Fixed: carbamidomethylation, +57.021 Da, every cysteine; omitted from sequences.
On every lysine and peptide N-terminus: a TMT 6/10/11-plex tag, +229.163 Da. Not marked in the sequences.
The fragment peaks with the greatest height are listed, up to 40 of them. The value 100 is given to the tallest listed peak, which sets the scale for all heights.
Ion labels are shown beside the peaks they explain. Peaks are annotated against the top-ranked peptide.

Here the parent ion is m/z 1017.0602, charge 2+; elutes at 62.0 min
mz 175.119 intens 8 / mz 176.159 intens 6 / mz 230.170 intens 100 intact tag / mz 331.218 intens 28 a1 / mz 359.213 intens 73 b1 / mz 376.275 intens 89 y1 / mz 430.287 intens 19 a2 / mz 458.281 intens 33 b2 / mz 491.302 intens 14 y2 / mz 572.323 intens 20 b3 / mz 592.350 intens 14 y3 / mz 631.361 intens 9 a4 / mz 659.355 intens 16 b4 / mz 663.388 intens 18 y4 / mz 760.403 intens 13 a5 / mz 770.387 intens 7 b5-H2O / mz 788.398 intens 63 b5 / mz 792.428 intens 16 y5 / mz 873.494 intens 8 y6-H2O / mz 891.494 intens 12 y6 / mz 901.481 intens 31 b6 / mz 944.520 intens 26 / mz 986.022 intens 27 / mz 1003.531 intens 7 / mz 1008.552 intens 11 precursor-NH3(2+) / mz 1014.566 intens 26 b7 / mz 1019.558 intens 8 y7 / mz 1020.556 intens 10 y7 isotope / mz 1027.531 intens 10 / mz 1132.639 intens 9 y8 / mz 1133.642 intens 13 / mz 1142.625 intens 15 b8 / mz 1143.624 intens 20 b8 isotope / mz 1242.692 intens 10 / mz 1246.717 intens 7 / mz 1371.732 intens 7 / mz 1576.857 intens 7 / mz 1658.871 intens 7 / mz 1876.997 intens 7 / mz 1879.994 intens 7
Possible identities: {"EVNSEIIQVEATDK": "firm"}
Modified residues: only the fixed ones | Elemental formula: C82[13C]8H151N19[15N]2O31 | Calculated monoisotopic mass: 2032.1094 Da | Precursor mass error: -1.7 ppm | Intensity explained: 82% | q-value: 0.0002 | Protein match: FAT atypical cadherin 1 (Fat1, A0A1L1SQU7) | Taxon: Mus musculus | Observed mass: 2032.106 Da

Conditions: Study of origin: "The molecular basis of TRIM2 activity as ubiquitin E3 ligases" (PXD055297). Species listed for the study: Homo sapiens and Mus musculus. The sample: method: TMT isobaric labelling, high pH reversed-phase fractionation, nanoLC-MS/MS DDA; fraction: fraction 7. Digestion protease: trypsin. Peptide fragmentation: HCD.